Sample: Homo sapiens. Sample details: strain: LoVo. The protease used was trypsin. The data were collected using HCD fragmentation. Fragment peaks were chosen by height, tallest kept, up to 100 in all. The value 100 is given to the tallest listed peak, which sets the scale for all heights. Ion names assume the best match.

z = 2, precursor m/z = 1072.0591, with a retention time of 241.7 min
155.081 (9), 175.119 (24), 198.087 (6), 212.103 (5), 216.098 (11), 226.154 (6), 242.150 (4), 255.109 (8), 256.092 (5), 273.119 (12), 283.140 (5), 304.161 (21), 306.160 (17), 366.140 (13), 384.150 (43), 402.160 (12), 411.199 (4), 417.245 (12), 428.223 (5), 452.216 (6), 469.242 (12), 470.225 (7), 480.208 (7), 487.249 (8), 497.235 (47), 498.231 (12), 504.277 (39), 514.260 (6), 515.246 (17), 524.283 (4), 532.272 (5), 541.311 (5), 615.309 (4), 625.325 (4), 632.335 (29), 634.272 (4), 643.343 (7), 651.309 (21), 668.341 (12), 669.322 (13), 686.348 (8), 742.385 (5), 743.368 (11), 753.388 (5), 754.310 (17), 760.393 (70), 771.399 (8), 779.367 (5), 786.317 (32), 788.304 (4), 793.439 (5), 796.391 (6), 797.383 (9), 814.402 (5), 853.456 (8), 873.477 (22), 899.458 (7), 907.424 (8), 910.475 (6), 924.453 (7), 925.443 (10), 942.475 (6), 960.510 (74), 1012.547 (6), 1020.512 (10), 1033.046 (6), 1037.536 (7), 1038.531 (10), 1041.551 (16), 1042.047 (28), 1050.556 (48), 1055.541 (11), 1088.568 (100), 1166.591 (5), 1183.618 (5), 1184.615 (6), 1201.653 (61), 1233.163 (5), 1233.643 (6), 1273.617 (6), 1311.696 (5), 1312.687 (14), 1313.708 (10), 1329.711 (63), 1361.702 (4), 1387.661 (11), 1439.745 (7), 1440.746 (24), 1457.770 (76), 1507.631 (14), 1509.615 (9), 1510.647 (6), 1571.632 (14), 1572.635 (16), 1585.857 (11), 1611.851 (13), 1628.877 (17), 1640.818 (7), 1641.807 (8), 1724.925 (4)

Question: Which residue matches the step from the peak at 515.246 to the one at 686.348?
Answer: The step is 171.102; lysine (K) with carbamylation has residue mass 171.101 and matches it.

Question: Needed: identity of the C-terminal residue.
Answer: Arginine [R].

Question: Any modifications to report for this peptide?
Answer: Yes, it carries carbamylation on K6.

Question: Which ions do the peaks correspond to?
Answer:
175.119  y1
198.087  internal SQ-H2O
216.098  internal SQ
242.150  internal QL
255.109  internal GSQ-H2O
256.092  b3-H2O
273.119  internal GSQ
304.161  y2
384.150  b4-H2O
402.160  b4
417.245  y3
428.223  internal K(carb)QQ
487.249  y4-NH3
497.235  b5-H2O
504.277  y4
515.246  b5
541.311  internal QLK(carb)Q
615.309  y5-NH3
632.335  y5
668.341  b6-H2O
669.322  b6-NH3
686.348  b6
742.385  y6-H2O
743.368  y6-NH3
760.393  y6
796.391  b7-H2O
797.383  b7-NH3
814.402  b7
873.477  y7
924.453  b8-H2O
925.443  b8-NH3
960.510  y8
1037.536  b9-H2O
1055.541  b9
1088.568  y9
1184.615  y10-NH3
1201.653  y10
1311.696  y11-H2O
1312.687  y11-NH3
1329.711  y11
1440.746  y12-NH3
1457.770  y12
1611.851  y13-NH3
1628.877  y13
1724.925  y14-NH3

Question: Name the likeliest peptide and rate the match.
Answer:
* EGSQLK(carb)QQIQSIQQSIER [very high]
Probably mixed in: FPPLGGGGGIGYEANPGVPPATMSGSMM(ox)GSDMR/3 at m/z 1071.15, with y2 306.160, b10 853.456, b11 910.475, b14 1273.617, b15 1387.661, y15 1571.632